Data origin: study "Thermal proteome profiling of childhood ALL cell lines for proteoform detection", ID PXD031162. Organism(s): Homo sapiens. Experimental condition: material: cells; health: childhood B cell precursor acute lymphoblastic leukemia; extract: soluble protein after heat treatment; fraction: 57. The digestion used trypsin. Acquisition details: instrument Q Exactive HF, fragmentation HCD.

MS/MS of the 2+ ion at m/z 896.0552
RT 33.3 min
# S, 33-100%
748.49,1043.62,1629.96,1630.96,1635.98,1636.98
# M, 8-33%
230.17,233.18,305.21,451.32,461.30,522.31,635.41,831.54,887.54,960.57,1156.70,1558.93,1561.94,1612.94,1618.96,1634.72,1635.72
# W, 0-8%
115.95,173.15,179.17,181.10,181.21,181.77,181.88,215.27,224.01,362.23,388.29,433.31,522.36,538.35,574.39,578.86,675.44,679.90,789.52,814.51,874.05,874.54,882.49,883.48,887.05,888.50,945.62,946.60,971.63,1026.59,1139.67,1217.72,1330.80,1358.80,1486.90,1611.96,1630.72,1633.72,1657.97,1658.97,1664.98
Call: (+304.21)-GVITRPDLPSK(+304.21) (99%)
Chemical formula: C68[13C]14H141N17[15N]4O22; Theoretical neutral mass: 1790.0911 Da; Explained intensity: 35%; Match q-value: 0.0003; Taxon: Homo sapiens
Ion assignments: intact tag = 305.21, b1 = 362.23, a2 = 433.31, y1 = 451.32, b2 = 461.30, b7^2 = 522.31, y2 = 538.35, b3 = 574.39, b8^2 = 578.86, y3 = 635.41, b4 = 675.44, y4 = 748.49, b5-17 = 814.51, b5 = 831.54, prec-18^2 = 887.05, prec-17^2 = 887.54, y6 = 960.57, b7-17 = 1026.59, b7 = 1043.62, b8-17 = 1139.67, b8 = 1156.70, y8 = 1217.72, y9 = 1330.80